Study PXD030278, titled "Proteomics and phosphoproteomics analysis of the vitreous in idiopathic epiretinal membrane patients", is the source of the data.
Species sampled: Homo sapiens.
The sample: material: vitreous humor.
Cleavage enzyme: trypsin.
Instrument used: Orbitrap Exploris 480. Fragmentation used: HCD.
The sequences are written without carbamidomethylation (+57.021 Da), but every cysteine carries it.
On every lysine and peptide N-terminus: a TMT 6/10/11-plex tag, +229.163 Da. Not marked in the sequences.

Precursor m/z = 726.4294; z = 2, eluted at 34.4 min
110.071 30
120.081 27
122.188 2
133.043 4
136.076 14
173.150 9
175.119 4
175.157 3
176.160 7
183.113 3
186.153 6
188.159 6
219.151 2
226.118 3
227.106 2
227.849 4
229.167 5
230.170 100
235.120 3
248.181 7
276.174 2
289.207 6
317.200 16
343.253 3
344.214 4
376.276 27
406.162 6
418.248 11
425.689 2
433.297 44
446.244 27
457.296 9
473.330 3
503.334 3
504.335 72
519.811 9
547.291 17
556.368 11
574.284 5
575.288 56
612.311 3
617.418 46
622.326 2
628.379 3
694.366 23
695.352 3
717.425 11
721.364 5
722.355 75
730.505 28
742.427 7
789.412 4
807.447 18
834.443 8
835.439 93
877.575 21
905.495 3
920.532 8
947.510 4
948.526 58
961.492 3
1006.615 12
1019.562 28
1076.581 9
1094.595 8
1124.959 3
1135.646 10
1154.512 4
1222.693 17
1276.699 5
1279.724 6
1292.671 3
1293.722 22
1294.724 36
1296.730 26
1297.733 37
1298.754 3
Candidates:
1) SEEFLIAGK [99%]
Monoisotopic mass: 1450.8437 Da; Matched intensity: 69%; Bonds covered: 8 of 8; Source protein: Metalloproteinase inhibitor 1 (TIMP1, P01033); Location: 103-111; Taxon: Homo sapiens; Observed mass: 1450.844 Da; Order not fixed by the main ion series: none
Marked peaks:
cleaved tag	230.170
b5	835.439
b4	722.355
y3	504.335
b6	948.526
b3	575.288
y4	617.418
y2	433.297
y5	730.505
b7	1019.562
b2	446.244
imm(F)	120.081
y1	376.276
a4	694.366
y6	877.575
a5	807.447
a3	547.291
b1	317.200
y7	1006.615
p-18^2+	717.425
a2	418.248
y8	1135.646
b8	1076.581
a6	920.532
int(EEF)	406.162
a1	289.207